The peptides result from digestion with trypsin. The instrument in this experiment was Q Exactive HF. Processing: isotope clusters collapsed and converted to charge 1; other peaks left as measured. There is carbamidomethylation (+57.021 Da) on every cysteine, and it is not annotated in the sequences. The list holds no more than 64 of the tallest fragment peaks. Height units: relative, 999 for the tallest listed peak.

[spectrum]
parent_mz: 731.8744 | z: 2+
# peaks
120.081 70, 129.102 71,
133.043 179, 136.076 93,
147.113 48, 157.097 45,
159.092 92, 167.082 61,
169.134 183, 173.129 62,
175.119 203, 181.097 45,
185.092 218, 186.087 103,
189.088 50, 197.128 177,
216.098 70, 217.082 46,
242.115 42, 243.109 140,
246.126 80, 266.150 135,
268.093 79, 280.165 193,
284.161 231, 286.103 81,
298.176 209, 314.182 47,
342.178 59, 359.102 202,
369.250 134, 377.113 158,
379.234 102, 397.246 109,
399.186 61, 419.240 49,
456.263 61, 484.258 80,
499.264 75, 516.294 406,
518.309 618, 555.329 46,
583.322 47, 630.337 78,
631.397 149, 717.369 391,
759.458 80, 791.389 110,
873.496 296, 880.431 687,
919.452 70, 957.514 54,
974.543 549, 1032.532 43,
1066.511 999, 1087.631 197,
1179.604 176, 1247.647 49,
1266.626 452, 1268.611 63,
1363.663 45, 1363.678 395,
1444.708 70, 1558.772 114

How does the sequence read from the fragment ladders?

Neutral precursor mass: 1461.734 Da, from m/z 731.8744 at charge 2+.

Beginning at water plus a proton (19.018), read the y ions from the C-terminus:
y1 175.119: +156.101 = R
y3 419.240: +244.121 = maybe F + P, or L/I + M; order not shown
y4 516.294: +97.054 = P
y5 630.337: +114.043 = N
y6 717.369: +87.032 = S
y7 880.431: +163.062 = Y
y8 1066.511: +186.080 = W
y9 1179.604: +113.093 = L/I
y10 1266.626: +87.022 = S
y11 1363.678: +97.052 = P
Last y ion to whole peptide (MH+): 99.06 = V

Reading the b ions from the N-terminus, with a proton (1.007) as the start:
b2 197.128: +196.121 = maybe P + V; order not shown
b3 284.161: +87.033 = S
b4 397.246: +113.085 = L/I
b5 583.322: +186.076 = W

These steps get as far as VPSLWYSNP<gap 244.121>R, leaving the gaps open. L = Leu or Ile.

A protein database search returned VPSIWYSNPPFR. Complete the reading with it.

Gap 244.121 -> PF (244.121)
Peptide mass: 1461.740 Da (calculated).

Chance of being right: 99%
Annotation: 120.08 Imm-F | 136.08 Imm-Y | 157.10 internal PS-CO | 159.09 Imm-W | 167.08 internal PS-H2O | 169.13 a2 | 175.12 y1 | 185.09 internal PS | 197.13 b2 | 266.15 b3-H2O | 280.17 internal PSI-H2O | 284.16 b3 | 298.18 internal PSI | 369.25 a4 | 379.23 b4-H2O | 397.25 b4 | 419.24 y3 | 484.26 internal PSIW | 499.26 y4-NH3 | 516.29 y4 | 555.33 a5 | 583.32 b5 | 630.34 y5 | 717.37 y6 | 880.43 y7 | 1066.51 y8 | 1179.60 y9 | 1266.63 y10 | 1363.68 y11